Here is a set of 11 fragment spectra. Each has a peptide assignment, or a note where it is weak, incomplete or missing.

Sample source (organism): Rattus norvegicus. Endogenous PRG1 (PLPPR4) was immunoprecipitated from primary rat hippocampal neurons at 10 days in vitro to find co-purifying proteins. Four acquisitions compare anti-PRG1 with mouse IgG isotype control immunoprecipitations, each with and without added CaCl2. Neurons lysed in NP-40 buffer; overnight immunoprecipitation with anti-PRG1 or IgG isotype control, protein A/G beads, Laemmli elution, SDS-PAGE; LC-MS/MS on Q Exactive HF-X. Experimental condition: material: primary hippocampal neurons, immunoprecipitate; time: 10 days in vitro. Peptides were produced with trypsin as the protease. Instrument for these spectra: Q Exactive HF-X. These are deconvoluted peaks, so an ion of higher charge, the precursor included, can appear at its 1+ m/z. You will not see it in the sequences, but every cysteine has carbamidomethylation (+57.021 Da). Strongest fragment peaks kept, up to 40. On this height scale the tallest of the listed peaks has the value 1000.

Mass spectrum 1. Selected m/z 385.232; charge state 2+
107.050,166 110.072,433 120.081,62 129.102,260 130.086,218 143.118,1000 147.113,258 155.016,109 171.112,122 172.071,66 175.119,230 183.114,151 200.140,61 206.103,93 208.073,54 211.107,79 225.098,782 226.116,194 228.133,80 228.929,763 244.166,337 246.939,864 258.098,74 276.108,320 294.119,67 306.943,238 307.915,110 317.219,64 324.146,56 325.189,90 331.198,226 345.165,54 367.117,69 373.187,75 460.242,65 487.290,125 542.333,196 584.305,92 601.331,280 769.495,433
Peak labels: 147.113 is y(1) | 317.219 is y(3) | 542.333 is y(5) | 228.133 is b(2) | 325.189 is b(3) | 129.102 is y(1)-H2O | 130.086 is y(1)-NH3 | 211.107 is b(2)-NH3 | 200.140 is a(2)
ID: LNPQVAK
Match probability: 90%
Molecular formula: C34H60N10O10 | Calculated monoisotopic mass: 768.4494 Da | Share of listed intensity explained: 14% | Order taken from the database: L1-N2, V5-A6

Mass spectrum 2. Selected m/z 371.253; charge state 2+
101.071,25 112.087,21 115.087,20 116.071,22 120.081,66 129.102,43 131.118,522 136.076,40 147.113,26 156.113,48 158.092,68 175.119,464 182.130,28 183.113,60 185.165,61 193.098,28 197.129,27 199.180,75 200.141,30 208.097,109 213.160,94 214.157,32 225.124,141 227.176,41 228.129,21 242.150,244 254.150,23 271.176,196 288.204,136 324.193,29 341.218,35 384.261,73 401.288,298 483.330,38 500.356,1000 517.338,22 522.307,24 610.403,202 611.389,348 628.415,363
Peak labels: 175.119 is y(1) | 288.204 is y(2) | 401.288 is y(3) | 500.356 is y(4) | 628.415 is y(6) | 242.150 is b(3) | 341.218 is b(4) | 158.092 is y(1)-NH3 | 271.176 is y(2)-NH3 | 384.261 is y(3)-NH3 | 483.330 is y(4)-NH3 | 611.389 is y(6)-NH3 | 214.157 is a(3) | 185.165 is int. VL-CO | 199.180 is int. LL-CO | 213.160 is int. VL | 227.176 is int. LL | 112.087 is imm(R-NH3)
ID: LGAVLLR
Match probability: 99%
Molecular formula: C34H64N10O8 | Calculated monoisotopic mass: 740.4909 Da | Share of listed intensity explained: 70% | Source protein: Polycystin-1 (Pkd1, F1MAD3) | Location: 4090-4096 | Organism: Rattus norvegicus | Order taken from the database: G2-A3

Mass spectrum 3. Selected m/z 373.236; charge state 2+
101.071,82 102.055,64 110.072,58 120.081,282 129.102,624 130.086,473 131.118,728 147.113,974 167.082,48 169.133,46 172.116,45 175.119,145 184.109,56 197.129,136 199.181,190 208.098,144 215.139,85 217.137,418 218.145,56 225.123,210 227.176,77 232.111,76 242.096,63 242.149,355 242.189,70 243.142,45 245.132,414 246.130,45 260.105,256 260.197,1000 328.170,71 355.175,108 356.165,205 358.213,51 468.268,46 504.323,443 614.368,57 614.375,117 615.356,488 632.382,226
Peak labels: 147.113 is y(1) | 260.197 is y(2) | 504.323 is y(4) | 632.382 is y(6) | 242.149 is b(3) | 129.102 is y(1)-H2O | 130.086 is y(1)-NH3 | 242.189 is y(2)-H2O | 615.356 is y(6)-NH3 | 468.268 is b(5)-H2O | 217.137 is int. PF-CO | 245.132 is int. PF | 358.213 is int. PFL | 120.081 is imm(F) | 246.130 is int. PF isotope
ID: LAGPFLK
Match probability: 75%

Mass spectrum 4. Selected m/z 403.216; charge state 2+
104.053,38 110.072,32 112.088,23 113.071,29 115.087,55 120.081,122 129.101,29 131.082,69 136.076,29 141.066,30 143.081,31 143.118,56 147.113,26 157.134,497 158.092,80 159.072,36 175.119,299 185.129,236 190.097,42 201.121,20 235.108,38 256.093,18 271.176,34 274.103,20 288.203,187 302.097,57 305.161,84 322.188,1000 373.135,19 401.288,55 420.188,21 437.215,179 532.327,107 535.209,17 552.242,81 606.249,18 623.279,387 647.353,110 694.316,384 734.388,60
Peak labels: 175.119 is y(1) | 288.203 is y(2) | 401.288 is y(3) | 532.327 is y(4) | 647.353 is y(5) | 734.388 is y(6) | 274.103 is b(3) | 158.092 is y(1)-NH3 | 271.176 is y(2)-NH3 | 141.066 is b(2)-H2O | 256.093 is b(3)-H2O | 131.082 is a(2) | 104.053 is imm(M) | 112.088 is imm(R-NH3)
ID: ASDMLIR
Match probability: 98%
Molecular formula: C33H60N10O11S | Calculated monoisotopic mass: 804.4164 Da | Share of listed intensity explained: 24% | Order taken from the database: none

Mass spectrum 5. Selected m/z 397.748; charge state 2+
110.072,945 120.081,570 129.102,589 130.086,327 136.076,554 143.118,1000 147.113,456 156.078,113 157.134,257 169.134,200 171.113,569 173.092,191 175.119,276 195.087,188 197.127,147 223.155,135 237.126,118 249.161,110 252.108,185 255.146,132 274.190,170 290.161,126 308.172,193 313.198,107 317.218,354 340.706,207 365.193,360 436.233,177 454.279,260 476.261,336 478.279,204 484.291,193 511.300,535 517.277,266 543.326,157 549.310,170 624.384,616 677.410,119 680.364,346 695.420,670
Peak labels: none
ID: not identified

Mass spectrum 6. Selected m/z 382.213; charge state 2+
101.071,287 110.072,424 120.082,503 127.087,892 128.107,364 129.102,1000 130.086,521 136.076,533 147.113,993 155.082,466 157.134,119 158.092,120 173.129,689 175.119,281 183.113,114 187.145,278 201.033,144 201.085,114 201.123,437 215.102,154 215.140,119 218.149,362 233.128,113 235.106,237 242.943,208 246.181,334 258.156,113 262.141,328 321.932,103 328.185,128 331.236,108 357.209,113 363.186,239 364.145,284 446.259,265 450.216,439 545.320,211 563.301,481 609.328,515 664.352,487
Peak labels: 147.113 is y(1) | 262.141 is y(2) | 363.186 is y(3) | 450.216 is y(4) | 563.301 is y(5) | 664.352 is y(6) | 201.123 is b(2) | 129.102 is y(1)-H2O | 130.086 is y(1)-NH3 | 183.113 is b(2)-H2O | 173.129 is a(2)
ID: VTLSTDK
Match probability: 95%
Molecular formula: C32H58N8O13 | Calculated monoisotopic mass: 762.4123 Da | Share of listed intensity explained: 42% | Source protein: Isoleucine--tRNA ligase, cytoplasmic (Iars1, F1LS86) | Location: 879-885 | Organism: Rattus norvegicus | Order taken from the database: none

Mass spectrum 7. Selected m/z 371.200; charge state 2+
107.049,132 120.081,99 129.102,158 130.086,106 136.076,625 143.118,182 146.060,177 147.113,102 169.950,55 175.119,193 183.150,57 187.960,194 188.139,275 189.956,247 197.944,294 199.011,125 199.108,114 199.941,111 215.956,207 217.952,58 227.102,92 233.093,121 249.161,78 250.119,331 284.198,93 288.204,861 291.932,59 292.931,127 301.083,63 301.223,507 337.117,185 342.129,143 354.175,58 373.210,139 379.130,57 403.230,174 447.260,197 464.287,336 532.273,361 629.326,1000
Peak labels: none
ID: unassigned

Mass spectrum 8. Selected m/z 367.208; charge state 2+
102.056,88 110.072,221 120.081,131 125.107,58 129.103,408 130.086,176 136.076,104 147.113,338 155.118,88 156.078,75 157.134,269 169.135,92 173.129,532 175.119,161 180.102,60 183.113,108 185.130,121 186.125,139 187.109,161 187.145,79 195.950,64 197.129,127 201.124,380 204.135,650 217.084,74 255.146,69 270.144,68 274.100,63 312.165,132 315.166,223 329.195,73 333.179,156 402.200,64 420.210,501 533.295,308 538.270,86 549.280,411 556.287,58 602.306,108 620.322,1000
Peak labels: 147.113 is y(1) | 204.135 is y(2) | 333.179 is y(3) | 420.210 is y(4) | 533.295 is y(5) | 620.322 is y(6) | 201.124 is b(2) | 129.103 is y(1)-H2O | 130.086 is y(1)-NH3 | 186.125 is y(2)-H2O | 187.109 is y(2)-NH3 | 315.166 is y(3)-H2O | 402.200 is y(4)-H2O | 183.113 is b(2)-H2O | 173.129 is a(2) | 217.084 is int. SE | 274.100 is int. SEG | 102.056 is imm(E)
ID: LSLSEGK
Match probability: 98%
Molecular formula: C31H56N8O12 | Calculated monoisotopic mass: 732.4018 Da | Share of listed intensity explained: 67% | Order taken from the database: none

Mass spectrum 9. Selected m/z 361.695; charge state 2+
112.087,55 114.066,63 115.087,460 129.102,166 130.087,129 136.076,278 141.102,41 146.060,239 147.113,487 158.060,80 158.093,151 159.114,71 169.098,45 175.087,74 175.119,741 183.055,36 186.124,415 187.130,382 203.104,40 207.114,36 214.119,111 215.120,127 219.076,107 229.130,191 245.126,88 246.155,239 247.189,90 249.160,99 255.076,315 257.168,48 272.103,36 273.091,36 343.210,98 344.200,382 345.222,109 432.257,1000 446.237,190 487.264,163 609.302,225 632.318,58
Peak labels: none
ID: unassigned

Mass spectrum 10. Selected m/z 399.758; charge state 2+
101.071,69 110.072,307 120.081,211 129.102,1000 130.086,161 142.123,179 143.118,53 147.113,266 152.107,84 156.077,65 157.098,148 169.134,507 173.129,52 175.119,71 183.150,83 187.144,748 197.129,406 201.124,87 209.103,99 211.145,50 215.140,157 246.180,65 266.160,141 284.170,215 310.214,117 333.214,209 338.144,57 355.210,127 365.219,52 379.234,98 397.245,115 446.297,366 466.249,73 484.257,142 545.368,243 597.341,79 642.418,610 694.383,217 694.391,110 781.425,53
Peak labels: 147.113 is y(1) | 246.180 is y(2) | 333.214 is y(3) | 446.297 is y(4) | 545.368 is y(5) | 642.418 is y(6) | 157.098 is b(2) | 130.086 is y(1)-NH3 | 215.140 is y(4)-NH3^2+ | 129.102 is a(2) | 169.134 is int. VP-CO | 173.129 is int. IS-CO | 197.129 is int. VP | 201.124 is int. IS | 310.214 is int. PVI | 397.245 is int. PVIS
ID: GVPVISVK
Match probability: 98%
Molecular formula: C37H67N9O10 | Calculated monoisotopic mass: 797.5011 Da | Share of listed intensity explained: 57% | Source protein: Scaffold attachment factor B1 (Safb, O88453) | Location: 593-600 | Organism: Rattus norvegicus | Order taken from the database: G1-V2

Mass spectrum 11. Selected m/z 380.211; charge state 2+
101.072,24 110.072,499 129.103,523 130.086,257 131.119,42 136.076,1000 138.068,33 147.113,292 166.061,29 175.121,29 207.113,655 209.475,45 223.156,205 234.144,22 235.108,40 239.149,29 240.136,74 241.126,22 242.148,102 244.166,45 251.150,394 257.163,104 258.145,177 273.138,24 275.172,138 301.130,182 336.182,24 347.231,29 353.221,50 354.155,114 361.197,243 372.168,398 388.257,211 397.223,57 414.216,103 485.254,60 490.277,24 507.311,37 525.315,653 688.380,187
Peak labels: 147.113 is y(1) | 388.257 is y(4) | 525.315 is y(5) | 688.380 is y(6) | 235.108 is b(2) | 372.168 is b(3) | 129.103 is y(1)-H2O | 130.086 is y(1)-NH3 | 336.182 is y(6)-NH3^2+ | 354.155 is b(3)-H2O | 207.113 is a(2) | 242.148 is int. AGL | 273.138 is int. YH-CO | 301.130 is int. YH | 110.072 is imm(H) | 136.076 is imm(Y)
ID: AYHAGLK
Match probability: 75%